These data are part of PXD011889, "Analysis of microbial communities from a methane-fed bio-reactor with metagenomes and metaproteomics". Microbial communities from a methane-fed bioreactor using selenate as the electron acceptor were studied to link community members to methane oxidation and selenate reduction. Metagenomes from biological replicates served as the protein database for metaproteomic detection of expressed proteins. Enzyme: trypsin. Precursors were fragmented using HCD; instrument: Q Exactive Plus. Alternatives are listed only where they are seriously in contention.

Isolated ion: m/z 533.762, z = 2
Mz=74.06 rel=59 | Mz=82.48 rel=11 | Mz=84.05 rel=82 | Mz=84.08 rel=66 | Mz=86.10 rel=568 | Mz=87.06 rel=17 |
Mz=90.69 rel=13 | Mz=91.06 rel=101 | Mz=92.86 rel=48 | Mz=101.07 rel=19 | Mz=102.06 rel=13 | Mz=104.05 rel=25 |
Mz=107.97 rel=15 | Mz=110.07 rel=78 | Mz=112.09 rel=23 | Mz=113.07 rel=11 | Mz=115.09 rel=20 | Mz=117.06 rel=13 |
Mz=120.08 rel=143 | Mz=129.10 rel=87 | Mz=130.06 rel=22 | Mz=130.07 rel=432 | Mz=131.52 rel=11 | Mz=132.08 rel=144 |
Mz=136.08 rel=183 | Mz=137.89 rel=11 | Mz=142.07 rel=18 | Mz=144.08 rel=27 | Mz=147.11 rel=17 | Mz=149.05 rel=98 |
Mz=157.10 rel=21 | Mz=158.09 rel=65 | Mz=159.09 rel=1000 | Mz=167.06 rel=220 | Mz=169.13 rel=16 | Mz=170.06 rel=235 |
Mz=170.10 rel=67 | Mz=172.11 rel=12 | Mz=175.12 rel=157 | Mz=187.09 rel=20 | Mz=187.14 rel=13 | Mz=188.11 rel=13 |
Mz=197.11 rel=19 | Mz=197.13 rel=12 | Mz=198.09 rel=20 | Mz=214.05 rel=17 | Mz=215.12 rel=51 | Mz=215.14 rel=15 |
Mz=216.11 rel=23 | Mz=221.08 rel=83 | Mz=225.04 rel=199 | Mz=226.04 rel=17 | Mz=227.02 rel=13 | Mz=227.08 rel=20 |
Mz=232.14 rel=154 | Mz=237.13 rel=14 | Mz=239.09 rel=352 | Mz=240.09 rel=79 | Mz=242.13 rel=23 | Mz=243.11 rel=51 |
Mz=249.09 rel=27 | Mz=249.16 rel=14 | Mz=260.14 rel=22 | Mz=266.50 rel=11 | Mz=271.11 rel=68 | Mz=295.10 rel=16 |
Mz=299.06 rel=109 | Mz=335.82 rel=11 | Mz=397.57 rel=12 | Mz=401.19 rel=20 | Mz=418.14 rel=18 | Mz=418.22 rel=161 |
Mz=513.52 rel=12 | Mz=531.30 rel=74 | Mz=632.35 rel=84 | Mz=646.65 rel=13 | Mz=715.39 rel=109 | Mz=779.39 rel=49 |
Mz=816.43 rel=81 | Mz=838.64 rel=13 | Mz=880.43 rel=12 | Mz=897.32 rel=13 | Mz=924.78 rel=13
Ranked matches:
- WTM(+15.99)TIWGR, 0.99
Modified residues: oxidation on M3; Share of listed intensity explained: 43%; Backbone bonds with an ion: 6 of 7; Stretches of unproven order: W1-T2
Peak assignments:
- T immonium, 74.06
- L/I immonium, 86.10
- M immonium, 104.05
- R-NH3 immonium, 112.09
- y1-NH3, 158.09
- W immonium, 159.09
- y1, 175.12
- y2-NH3, 215.12
- y2, 232.14
- a2, 260.14
- y3-NH3, 401.19
- y3, 418.22
- y4, 531.30
- y5, 632.35
- y6-CH4SO, 715.39
- y6, 779.39
- y7-CH4SO, 816.43